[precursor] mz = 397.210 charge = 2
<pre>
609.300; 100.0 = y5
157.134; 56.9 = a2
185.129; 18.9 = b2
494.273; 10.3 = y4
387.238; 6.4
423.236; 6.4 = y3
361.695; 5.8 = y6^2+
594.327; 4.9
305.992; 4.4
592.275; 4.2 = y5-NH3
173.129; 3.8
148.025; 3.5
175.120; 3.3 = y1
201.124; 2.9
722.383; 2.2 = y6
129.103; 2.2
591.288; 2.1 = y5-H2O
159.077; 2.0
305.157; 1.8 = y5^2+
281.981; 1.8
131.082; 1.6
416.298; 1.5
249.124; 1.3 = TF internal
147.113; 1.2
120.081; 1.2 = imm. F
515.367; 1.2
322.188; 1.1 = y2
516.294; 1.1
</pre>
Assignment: ALN(deam)ATFR, 90%
Neutral mass: 792.405 Da

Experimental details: organism=Homo sapiens. Peptides were produced with trypsin as the protease. Method used for fragmentation: HCD.